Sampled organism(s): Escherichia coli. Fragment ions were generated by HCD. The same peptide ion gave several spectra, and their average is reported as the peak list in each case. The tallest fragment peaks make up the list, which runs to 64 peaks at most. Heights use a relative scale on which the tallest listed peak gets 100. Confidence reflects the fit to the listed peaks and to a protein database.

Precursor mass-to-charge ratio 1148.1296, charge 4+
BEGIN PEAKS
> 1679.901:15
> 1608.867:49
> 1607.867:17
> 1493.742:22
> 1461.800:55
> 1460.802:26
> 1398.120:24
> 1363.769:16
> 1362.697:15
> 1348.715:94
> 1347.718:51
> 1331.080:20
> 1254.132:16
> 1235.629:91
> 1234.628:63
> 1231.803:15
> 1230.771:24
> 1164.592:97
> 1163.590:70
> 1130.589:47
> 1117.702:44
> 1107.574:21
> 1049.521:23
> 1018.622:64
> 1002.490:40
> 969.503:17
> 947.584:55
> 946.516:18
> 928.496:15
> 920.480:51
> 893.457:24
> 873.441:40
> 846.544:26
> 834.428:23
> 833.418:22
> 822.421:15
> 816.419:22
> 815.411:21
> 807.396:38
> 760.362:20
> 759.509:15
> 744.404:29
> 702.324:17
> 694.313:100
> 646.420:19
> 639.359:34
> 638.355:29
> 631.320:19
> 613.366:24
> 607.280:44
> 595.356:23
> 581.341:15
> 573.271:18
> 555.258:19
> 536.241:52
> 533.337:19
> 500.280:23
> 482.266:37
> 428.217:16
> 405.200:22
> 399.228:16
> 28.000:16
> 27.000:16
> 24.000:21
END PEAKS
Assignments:
399.228,b4
482.266,b5-H2O
500.280,b5
533.337,y5
581.341,b6-H2O
646.420,y6
759.509,y7
815.411,b8
816.419,b8 iso1
846.544,y8
946.516,b17++
947.584,y9
1018.622,y10
1117.702,y11
1230.771,y12
1331.080,y36+++
Best match: GELVTVSETLQQILENHDYPQPVKN[Deamidated]VLAELLVATSLLTATLK [tentative]; else GELVTVSETLQQILEN[Deamidated]HDYPQPVKNVLAELLVATSLLTATLK [tentative]
Localization is not certain.
Species: Escherichia coli